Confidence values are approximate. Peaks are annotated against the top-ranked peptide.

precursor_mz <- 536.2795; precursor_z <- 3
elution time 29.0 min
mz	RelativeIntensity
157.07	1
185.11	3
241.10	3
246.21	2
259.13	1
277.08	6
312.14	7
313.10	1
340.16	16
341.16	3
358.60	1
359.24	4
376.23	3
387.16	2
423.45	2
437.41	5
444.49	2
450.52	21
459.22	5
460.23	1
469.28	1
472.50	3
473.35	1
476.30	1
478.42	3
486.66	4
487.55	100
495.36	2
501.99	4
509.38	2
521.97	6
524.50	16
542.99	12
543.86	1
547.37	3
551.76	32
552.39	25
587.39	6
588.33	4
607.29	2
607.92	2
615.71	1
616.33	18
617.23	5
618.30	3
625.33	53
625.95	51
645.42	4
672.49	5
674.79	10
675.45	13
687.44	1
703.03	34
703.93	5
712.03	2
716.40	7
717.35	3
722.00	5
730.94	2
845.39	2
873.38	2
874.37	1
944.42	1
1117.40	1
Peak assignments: 241.10 = b2-H2O+ | 340.16 = b3-H2O+ | 359.24 = y3+ | 450.52 = y11+++ | 472.50 = y4+ | 473.35 = y4+ iso1 | 487.55 = y8++ | 542.99 = y9-H2O++ | 551.76 = y9++ | 587.39 = y5+ | 674.79 = y11++ | 716.40 = y6+ | 717.35 = y6+ iso1 | 722.00 = b12-H2O++ | 873.38 = b7-H2O+ | 874.37 = b7-H2O+ iso1
Suggested sequence: EEVFEKEEDLIVK (confident)
Mods: none
Theoretical neutral mass: 1605.8138 Da
Mass error: +1.8 ppm
Intensity explained: 41%
Bond coverage: 7 of 12
Residues the ladder does not order: V3-F4, K6-E7, I11-K13

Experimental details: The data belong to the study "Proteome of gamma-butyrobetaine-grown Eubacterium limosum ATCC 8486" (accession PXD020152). The sample under study is from Eubacterium limosum. Conditions of this sample: strain: ATCC 8486; genome: CP019962.1; material: cells; treatment: gamma-butyrobetaine as growth substrate; dose: 50 mM; medium: defined anaerobic low salt medium. The digest was prepared with trypsin. Spectra from Orbitrap Fusion. The fragment scans are low resolution (about ±0.5 m/z).